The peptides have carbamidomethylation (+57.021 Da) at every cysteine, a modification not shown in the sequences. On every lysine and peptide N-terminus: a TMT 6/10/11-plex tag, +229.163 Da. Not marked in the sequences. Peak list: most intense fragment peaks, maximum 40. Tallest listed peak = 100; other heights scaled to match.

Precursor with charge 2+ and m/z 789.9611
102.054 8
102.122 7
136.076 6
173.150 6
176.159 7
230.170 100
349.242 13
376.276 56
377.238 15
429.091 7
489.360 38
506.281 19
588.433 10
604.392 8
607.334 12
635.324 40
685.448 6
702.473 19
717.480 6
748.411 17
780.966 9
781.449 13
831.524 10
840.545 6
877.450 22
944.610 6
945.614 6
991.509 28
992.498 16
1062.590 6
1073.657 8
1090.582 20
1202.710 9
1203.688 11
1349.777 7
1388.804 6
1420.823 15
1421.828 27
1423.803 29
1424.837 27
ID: FEELENVLK (very strong, 99%)
Modifications: only the fixed ones
Formula: C67[13C]8H121N13[15N]2O21
Precursor error: +0.4 ppm
Cleavages seen: 8 of 8
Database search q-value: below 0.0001
From protein: Kinectin 1 (Ktn1, A0A8I6A4W2)
Protein positions: 903-911
Taxon: Rattus norvegicus
Fragment matches: 230.170 intact tag, 376.276 y1+, 635.324 b3+, 489.360 y2+, 991.509 b6+, 877.450 b5+, 1090.582 b7+, 702.473 y4+, 506.281 b2+, 748.411 b4+, 377.238 b1+, 781.449 precursor-NH3++, 349.242 a1+, 607.334 a3+, 588.433 y3+, 831.524 y5+, 780.966 precursor-H2O++, 1073.657 y7+, 945.614 y6+ 13C, 944.610 y6+, 685.448 y4-NH3+

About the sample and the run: Species of origin: Rattus norvegicus. Recorded for this sample: strain: INS-1E; material: cell lysate; medium: Krebs-Ringer bicarbonate HEPES buffer; multiplexed conditions: high glucose 16.7 mM and low glucose 2.5 mM at 5, 30 and 60 min. Digestion enzyme: trypsin. Acquired on LTQ Orbitrap Elite.